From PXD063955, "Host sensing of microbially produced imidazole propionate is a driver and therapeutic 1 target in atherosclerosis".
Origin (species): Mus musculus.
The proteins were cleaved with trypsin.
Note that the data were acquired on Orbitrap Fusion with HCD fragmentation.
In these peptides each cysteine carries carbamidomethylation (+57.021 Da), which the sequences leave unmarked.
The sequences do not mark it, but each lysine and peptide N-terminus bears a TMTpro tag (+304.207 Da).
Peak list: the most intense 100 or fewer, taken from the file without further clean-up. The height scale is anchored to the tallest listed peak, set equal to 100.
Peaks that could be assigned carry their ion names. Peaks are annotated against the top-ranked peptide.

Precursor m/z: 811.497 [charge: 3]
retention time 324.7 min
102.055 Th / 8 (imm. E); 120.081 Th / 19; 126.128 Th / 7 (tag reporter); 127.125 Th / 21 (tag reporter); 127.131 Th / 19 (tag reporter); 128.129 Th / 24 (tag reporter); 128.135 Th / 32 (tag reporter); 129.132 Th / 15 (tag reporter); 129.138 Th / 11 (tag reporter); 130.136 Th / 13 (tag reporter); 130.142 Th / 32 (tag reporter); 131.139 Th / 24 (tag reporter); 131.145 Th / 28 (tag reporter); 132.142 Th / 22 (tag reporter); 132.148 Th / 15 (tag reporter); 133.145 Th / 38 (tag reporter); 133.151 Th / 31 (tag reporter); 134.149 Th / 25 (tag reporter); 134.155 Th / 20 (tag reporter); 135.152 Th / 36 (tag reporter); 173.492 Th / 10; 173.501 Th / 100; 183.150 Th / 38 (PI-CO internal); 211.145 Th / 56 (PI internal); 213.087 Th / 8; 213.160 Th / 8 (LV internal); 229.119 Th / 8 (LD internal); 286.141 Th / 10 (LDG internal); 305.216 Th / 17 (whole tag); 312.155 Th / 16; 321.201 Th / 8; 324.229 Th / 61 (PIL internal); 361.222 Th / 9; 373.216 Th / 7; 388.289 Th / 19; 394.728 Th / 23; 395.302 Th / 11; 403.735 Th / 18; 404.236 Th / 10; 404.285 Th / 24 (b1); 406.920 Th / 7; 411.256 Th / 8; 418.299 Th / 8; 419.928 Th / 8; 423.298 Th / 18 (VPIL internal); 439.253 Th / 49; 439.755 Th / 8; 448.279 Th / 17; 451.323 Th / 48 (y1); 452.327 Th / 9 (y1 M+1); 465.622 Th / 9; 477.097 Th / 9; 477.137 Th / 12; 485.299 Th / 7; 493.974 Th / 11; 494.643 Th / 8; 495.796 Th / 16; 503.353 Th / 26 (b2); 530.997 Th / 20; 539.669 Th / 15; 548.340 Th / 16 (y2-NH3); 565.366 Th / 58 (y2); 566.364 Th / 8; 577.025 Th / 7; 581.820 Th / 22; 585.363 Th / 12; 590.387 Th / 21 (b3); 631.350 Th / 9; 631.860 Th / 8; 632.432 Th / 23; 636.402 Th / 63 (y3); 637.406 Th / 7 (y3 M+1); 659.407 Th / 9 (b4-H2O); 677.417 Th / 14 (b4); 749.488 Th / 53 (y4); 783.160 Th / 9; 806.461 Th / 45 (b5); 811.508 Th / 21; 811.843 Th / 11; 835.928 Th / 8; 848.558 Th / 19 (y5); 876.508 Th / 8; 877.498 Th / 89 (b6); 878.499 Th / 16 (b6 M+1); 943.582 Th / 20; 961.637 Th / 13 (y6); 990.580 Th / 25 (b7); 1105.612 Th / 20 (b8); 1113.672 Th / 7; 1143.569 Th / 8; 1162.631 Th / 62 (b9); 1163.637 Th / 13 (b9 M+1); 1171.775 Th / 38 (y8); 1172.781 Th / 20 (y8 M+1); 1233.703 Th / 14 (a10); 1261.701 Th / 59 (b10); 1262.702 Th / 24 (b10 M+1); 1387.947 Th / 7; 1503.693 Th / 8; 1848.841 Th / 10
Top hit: VVSSEALDGVPILVLANK (confidence 99%)
Modified residues: only the fixed ones | Monoisotopic mass: 2431.4547 Da | Bonds covered: 16 of 17 | Source protein: ADP-ribosylation factor-related protein 1 (Arfrp1, Q8BXL7) | Position in protein: 118-135 | Measured neutral mass: 2431.469 Da | Stretches of unproven order: P11-I12